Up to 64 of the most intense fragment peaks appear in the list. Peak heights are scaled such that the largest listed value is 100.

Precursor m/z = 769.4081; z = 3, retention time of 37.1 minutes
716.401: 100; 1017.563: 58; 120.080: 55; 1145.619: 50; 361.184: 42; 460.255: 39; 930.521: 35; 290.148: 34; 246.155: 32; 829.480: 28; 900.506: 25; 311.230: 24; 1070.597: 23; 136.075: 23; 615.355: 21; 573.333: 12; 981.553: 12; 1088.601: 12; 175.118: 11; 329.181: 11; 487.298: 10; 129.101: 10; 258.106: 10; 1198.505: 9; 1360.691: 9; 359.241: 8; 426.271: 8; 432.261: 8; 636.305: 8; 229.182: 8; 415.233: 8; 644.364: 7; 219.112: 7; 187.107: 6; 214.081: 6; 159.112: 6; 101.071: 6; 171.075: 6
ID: AAFAVLASGSASQGASTITQQLAR
Conf.: 0.99
Also possible: none found
Chemical formula: C98H164N30O34
Monoisotopic mass: 2305.2026 Da
Matched intensity: 79%
Backbone bonds with an ion: 17 of 23
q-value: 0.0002
From protein: Penicillin-binding protein 1A (mrcA, Q9KNU5)
Position in protein: 104-127
Measured neutral mass: 2305.202 Da
Peak identities: 101.071 Q immonium | 120.080 F immonium | 175.118 y1 | 219.112 int. AF | 246.155 y2 | 290.148 b3 | 329.181 int. LASG | 359.241 y3 | 361.184 b4 | 432.261 a5 | 460.255 b5 | 487.298 y4 | 573.333 b6 | 615.355 y5 | 644.364 b7 | 716.401 y6 | 829.480 y7 | 930.521 y8 | 1017.563 y9 | 1070.597 y10-H2O | 1088.601 y10 | 1145.619 y11 | 1360.691 y13

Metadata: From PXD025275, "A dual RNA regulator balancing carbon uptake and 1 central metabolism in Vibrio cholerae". Sample: Vibrio cholerae O1 biovar El Tor str. N16961. Co-immunoprecipitation proteomics to identify proteins binding the small protein VcdP in Vibrio cholerae. Wild-type cells carrying an empty vector control or a SPA-tagged VcdP over-expression plasmid were pulled down with anti-FLAG antibody, in three replicates each. Protease used: trypsin. Which instrument and fragmentation? Q Exactive Plus and HCD.